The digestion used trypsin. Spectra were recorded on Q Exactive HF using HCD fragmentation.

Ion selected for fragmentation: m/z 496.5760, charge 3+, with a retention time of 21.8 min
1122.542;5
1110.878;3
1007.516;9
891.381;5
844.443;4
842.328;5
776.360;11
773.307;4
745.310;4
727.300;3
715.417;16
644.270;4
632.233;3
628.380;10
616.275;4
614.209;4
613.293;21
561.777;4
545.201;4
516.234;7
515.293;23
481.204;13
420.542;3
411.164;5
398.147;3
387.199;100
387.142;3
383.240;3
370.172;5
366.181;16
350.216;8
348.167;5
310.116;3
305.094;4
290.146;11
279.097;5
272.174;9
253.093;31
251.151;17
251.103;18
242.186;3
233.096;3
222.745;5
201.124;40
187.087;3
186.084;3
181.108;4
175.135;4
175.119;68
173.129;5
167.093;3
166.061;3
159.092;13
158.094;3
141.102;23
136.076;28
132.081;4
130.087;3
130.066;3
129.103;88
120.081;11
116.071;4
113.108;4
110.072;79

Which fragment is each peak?
mz,ion
175.12,y1 +R
290.15,y2 +D
387.20,y3 +P
515.29,y4 +K
628.38,y5 +L
715.42,y6 +S
844.44,y7 +E
1007.52,y8 +Y
1122.54,y9 +D
561.78,y9²⁺
420.54,y10³⁺ +H
366.18,b3 +DLH
481.20,b4 +D
644.27,b5 +Y
773.31,b6 +E
158.09,y1-NH3
370.17,y3-NH3
348.17,b3-H2O
842.33,b7-H2O
201.12,a2
616.28,a5
242.19,LK internal
251.10,DY-CO internal
251.15,LH internal
253.09,HD internal
279.10,DY internal
545.20,HDYE internal
110.07,immonium H
136.08,immonium Y

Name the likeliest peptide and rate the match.
DLHDYESLKPDR
P(correct): 0.99